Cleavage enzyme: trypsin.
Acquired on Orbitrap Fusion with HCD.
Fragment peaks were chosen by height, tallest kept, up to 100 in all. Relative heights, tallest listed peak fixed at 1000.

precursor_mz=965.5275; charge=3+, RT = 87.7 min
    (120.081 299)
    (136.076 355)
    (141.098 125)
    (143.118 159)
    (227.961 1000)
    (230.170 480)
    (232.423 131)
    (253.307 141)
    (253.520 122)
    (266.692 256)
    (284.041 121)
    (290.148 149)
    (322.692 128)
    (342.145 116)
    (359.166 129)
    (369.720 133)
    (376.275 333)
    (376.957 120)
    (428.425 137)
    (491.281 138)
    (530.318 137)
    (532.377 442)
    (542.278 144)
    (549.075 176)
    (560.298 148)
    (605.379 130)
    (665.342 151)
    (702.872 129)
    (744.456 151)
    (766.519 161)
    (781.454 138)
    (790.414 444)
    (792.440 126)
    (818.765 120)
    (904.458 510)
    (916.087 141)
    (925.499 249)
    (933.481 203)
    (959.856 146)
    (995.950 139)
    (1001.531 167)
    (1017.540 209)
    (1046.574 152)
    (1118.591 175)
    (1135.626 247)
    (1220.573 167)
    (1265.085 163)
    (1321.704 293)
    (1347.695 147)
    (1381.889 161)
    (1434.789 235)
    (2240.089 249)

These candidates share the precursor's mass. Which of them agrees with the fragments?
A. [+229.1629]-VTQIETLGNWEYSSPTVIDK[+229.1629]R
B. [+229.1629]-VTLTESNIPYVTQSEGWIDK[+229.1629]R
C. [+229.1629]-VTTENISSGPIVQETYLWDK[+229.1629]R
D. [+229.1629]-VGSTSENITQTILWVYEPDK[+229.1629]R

The answer is D, [+229.1629]-VGSTSENITQTILWVYEPDK[+229.1629]R.

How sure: confident, 99%
Ion assignments:
y2 +K[+229.1629]R	532.377
y2 2+	266.692
y4 +PD	744.456
y7 +VYE	1135.626
y8 +W	1321.704
y9 +L	1434.789
b6	790.414
b7 +N	904.458
b8 +I	1017.540
b9 +T	1118.591
b11 +QT	1347.695
precursor-NH3 3+	959.856
imm(Y)	136.076
whole tag	230.170